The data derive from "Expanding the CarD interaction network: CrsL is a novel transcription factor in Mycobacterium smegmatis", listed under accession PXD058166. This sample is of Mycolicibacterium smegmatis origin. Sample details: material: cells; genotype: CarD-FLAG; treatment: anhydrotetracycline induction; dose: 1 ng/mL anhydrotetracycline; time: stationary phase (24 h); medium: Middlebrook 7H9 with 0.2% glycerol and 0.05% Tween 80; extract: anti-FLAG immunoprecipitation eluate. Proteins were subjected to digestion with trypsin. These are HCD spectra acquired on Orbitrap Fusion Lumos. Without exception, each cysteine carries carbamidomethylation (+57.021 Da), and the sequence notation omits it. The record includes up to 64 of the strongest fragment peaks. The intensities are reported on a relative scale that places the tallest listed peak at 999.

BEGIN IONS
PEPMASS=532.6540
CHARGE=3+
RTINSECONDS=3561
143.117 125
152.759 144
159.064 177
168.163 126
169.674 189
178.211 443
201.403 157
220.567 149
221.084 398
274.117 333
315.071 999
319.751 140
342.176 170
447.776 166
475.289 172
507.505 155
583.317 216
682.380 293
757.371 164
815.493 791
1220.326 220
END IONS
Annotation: 815.49: y9 | 682.38: b7 | 583.32: b6 | 475.29: y5 | 342.18: int. NGAV
Best candidate: INGAVQVVGGLLLASGK (high, 90%)
Modifications: none | Formula: C71H126N20O21 | Theoretical neutral mass: 1594.9406 Da | Precursor mass error: -0.3 ppm | Explained intensity: 29% | Bonds covered: 4 of 16 | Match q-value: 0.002 | Protein match: DoxX (MSMEI_3172, I7FDP6) | Location: 52-68 | Precursor neutral mass: 1594.940 Da | Residues whose order the peaks leave open: I1-Q6, G9-L12, L13-K17